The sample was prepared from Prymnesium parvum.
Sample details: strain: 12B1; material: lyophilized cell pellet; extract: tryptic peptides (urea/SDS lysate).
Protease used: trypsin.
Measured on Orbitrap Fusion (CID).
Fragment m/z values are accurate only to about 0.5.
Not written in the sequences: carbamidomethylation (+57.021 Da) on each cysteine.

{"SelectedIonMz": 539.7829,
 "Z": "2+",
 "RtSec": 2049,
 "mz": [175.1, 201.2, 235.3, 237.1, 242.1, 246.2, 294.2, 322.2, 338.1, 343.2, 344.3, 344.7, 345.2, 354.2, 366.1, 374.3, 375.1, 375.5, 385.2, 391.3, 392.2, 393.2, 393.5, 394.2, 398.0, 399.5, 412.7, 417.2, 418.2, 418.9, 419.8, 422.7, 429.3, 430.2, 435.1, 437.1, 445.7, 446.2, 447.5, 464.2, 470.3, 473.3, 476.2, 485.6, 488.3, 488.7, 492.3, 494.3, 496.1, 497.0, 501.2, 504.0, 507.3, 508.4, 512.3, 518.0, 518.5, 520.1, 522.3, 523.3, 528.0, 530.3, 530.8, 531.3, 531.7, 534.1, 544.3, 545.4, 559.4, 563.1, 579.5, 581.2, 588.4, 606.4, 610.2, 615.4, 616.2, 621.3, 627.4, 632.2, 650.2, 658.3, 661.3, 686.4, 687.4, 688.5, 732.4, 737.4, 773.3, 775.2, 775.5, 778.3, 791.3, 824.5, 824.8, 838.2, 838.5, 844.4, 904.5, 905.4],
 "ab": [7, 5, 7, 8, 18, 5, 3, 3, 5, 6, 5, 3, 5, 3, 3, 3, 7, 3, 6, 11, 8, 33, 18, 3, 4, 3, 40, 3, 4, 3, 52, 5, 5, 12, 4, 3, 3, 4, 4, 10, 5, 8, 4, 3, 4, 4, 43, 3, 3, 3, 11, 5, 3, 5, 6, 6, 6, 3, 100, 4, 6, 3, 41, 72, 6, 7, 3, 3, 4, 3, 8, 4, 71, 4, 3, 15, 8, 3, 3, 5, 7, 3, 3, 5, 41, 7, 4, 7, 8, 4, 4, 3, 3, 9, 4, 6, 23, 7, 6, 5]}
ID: AYASAAAQVAR, probability 0.99
Molecular formula: C46H75N15O15 | Mass error: -5.1 ppm | Intensity explained: 28% | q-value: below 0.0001 | Taxon: Prymnesium parvum | Residues the ladder does not order: A1-Y2
Ion assignments:
- 175.1: y1
- 235.3: b2
- 246.2: y2
- 345.2: y3
- 375.1: b4-H2O
- 393.2: b4
- 446.2: b5-H2O
- 464.2: b5
- 473.3: y4
- 531.3: precursor-H2O++
- 544.3: y5
- 588.4: b7-H2O
- 606.4: b7
- 615.4: y6
- 686.4: y7
- 773.3: y8
- 844.4: y9
- 904.5: b10